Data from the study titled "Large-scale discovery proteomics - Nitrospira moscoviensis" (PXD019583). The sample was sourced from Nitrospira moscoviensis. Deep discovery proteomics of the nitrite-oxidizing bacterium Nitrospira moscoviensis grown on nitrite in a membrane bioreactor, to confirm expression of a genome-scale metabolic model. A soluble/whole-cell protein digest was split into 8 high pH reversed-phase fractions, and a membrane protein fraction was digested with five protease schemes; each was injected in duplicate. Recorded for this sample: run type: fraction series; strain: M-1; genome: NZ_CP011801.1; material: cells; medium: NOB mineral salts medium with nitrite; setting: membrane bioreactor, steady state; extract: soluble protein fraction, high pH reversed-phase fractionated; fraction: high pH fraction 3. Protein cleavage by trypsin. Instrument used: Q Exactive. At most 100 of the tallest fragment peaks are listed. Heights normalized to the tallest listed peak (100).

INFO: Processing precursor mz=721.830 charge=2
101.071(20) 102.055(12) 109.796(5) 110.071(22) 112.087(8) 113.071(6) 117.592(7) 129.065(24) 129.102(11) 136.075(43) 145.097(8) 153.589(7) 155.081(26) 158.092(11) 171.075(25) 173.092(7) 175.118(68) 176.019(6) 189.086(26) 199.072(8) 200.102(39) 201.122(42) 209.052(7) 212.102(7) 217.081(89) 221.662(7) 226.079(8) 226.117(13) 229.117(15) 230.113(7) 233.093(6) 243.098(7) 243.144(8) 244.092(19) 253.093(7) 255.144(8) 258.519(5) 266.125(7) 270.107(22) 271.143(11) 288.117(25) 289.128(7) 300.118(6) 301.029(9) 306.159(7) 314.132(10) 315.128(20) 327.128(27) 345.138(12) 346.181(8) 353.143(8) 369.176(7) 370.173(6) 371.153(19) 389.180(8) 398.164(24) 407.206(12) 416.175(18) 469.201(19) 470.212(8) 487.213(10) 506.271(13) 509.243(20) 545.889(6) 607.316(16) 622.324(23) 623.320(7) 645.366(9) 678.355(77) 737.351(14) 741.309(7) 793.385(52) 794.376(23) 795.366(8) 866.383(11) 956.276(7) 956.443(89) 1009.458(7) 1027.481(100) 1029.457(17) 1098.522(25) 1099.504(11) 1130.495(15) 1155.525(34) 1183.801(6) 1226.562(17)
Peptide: TDAGAAYDATVTMR (0.99)
Mods: none; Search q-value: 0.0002; Protein: 3-isopropylmalate dehydratase large subunit (leuC, A0A0K2GK01); Taxon: Nitrospira moscoviensis
Annotated peaks:
int(AG-CO)	101.071
immonium R-NH3	112.087
int(AG)	129.065
immonium Y	136.075
int(AT-CO)	145.097
int(AT-H2O)	155.081
y1-NH3	158.092
int(AT)	173.092
y1	175.118
a2	189.086
b2-H2O	199.072
int(AGA)	200.102
int(TV)	201.122
b2	217.081
int(TM)	233.093
int(DAG)	244.092
b3-H2O	270.107
b3	288.117
y2-NH3	289.128
y2	306.159
int(DAGA)	315.128
b4-H2O	327.128
b4	345.138
b5-H2O	398.164
y3	407.206
b5	416.175
b6-H2O	469.201
y8-NH3++	470.212
b6	487.213
y4	506.271
y5	607.316
y6	678.355
y7	793.385
y8	956.443
y9-H2O	1009.458
y9	1027.481
y10	1098.522
y11	1155.525
y12	1226.562